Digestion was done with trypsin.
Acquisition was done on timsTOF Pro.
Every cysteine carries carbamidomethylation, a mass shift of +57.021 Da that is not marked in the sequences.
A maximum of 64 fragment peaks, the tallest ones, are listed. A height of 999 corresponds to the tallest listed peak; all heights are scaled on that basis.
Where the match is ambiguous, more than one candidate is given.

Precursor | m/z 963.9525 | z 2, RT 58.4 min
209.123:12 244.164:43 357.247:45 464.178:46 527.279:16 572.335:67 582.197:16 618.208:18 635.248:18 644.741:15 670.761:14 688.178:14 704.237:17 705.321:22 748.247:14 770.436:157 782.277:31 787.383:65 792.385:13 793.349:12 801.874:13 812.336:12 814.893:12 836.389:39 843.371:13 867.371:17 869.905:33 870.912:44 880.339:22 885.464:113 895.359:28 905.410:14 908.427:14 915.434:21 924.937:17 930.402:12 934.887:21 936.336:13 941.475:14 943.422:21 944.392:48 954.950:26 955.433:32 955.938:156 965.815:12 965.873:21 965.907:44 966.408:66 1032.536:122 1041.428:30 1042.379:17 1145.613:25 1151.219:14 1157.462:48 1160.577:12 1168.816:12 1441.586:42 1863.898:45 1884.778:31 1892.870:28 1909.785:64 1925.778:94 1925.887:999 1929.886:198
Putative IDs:
1. TSM[Oxidation]QGNM[Oxidation]IFDPTSQLPK (confidence 0.99)
Chemical formula: C81H131N21O29S2
Calculated mass: 1925.8863 Da
Precursor mass error: +2.2 ppm
Bonds covered: 10 of 16
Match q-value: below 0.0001
Precursor neutral mass: 1925.890 Da
Order taken from the database: T1-S2, M3-Q4, G5-N6, P11-T12, S13-Q14, P16-K17
Ions assigned: y(2) = 244.164, y(3) = 357.247, b(4) = 464.178, internal-PTSQL = 527.279, y(5) = 572.335, b(6) = 635.248, y(7) = 770.436, b(7) = 782.277, y(14)-H2O^2 = 787.383, y(15)^2 = 869.905, y(8) = 885.464, b(8) = 895.359, prec-NH3^2 = 955.433, y(9) = 1032.536, y(10) = 1145.613, b(10) = 1157.462